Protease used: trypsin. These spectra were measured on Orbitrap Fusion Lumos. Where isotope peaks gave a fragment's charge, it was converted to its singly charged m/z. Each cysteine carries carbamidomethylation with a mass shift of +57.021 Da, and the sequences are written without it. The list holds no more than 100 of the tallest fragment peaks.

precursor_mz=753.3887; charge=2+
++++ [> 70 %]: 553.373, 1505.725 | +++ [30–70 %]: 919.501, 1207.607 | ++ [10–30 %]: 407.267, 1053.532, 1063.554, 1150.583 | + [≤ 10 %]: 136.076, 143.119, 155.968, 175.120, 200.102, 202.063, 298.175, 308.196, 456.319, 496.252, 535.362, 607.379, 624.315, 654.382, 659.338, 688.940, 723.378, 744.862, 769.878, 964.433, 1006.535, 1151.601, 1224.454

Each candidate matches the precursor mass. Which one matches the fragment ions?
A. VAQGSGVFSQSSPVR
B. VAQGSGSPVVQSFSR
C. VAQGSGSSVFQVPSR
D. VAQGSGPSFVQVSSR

Option B. For the b and y ions, the match counts are 5 for A, 9 for B, 6 for C and 5 for D.

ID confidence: 0.99
Matched peaks: y8 919.50, y12 1207.61, y10 1063.55, y11 1150.58, y13-H2O(2+) 659.34, y5 624.32, y6 723.38, y4 496.25, y9 1006.54, a2 143.12, y1 175.12, internal AQ 200.10